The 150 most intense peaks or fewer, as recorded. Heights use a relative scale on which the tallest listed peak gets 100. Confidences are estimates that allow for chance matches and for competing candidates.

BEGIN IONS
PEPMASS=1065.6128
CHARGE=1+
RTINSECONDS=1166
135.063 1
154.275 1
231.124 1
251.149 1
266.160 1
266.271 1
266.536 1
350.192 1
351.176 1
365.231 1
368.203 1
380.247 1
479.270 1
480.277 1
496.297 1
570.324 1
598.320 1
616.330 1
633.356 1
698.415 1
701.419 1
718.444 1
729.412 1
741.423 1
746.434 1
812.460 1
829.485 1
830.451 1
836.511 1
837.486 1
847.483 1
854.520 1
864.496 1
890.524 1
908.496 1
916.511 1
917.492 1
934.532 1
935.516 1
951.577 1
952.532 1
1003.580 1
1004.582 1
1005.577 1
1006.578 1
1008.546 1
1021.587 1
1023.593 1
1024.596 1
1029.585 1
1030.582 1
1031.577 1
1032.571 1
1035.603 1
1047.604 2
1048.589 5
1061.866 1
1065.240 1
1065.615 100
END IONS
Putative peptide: NPRKHITSL, 99%
Modified residues: none | Calculated mass: 1064.6091 Da | Error: -3.3 ppm | Bond coverage: 8 of 8
Matched peaks:
570.324,y5
698.415,y6
854.520,y7
951.577,y8
368.203,b3
496.297,b4
633.356,b5
746.434,b6
847.483,b7
934.532,b8
836.511,y7-H2O
837.486,y7-NH3
479.270,b4-NH3
616.330,b5-NH3
729.412,b6-NH3
829.485,b7-H2O
830.451,b7-NH3
916.511,b8-H2O
917.492,b8-NH3
718.444,a6
1047.604,precursor-H2O
1048.589,precursor-NH3
1065.615,precursor
251.149,internal-HI
266.160,internal-KH
480.277,b4-NH3 iso1

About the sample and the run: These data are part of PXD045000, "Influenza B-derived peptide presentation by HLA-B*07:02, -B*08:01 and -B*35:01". Sample origin: Homo sapiens. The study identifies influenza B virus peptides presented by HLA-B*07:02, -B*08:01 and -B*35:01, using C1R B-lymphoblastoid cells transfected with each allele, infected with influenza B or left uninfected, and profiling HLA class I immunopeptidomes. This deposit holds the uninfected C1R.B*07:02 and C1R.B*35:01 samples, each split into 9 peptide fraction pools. Sample conditions: strain: C1R.B*07:02; material: B-lymphoblastoid cells; genotype: transfected with HLA-B*07:02; treatment: uninfected; extract: HLA class I peptides immunopurified with W6/32 antibody; fraction: pool 1. The peptides were analyzed without enzymatic digestion. The experiment used Q Exactive as its mass spectrometer.